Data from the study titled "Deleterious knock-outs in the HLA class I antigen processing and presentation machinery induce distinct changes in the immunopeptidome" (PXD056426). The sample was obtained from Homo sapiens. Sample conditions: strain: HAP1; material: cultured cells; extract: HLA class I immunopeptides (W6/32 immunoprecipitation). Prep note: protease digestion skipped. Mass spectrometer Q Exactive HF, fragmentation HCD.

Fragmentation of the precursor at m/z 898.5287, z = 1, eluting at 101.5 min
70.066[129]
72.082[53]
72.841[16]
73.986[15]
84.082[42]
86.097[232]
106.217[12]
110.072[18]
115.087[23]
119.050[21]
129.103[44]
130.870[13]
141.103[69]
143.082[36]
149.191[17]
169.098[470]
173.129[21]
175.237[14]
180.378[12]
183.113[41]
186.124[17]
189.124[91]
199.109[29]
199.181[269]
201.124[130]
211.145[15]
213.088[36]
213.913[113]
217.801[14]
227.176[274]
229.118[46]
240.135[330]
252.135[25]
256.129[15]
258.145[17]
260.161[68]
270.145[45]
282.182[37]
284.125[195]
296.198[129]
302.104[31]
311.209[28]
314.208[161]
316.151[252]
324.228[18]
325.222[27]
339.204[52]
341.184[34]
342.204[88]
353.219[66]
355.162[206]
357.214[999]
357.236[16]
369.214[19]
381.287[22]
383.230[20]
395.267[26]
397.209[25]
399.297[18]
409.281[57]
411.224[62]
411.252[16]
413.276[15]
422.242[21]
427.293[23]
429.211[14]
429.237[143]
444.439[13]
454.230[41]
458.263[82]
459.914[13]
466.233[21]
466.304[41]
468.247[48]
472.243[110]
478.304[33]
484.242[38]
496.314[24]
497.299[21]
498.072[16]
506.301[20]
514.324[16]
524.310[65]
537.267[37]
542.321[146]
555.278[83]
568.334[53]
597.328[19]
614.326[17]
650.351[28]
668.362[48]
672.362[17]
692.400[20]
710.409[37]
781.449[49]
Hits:
1. LLSLDPAAV: 0.99
Modified residues: none
Precursor mass error: +4.8 ppm
Backbone bonds with an ion: 7 of 8
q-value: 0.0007
Source protein: DNA-dependent protein kinase catalytic subunit (PRKDC, P78527)
Residues: 2868-2876
Protein's organism: Homo sapiens
What each peak is:
mz,ion
189.124,y(2)
260.161,y(3)
357.214,y(4)
472.243,y(5)
672.362,y(7)
227.176,b(2)
314.208,b(3)
427.293,b(4)
542.321,b(5)
710.409,b(7)
781.449,b(8)
339.204,y(4)-H2O
454.230,y(5)-H2O
409.281,b(4)-H2O
524.310,b(5)-H2O
692.400,b(7)-H2O
199.181,a(2)
399.297,a(4)
514.324,a(5)
115.087,int AA-CO
141.103,int PA-CO
143.082,int AA
169.098,int PA
173.129,int LS-CO
183.113,int LS-H2O
201.124,int LS
213.088,int DP
229.118,int LD
240.135,int PAA
284.125,int DPA
316.151,int SLD
355.162,int DPAA
397.209,int LDPA
429.237,int LSLD
70.066,immonium P
72.082,immonium V
86.097,immonium L/I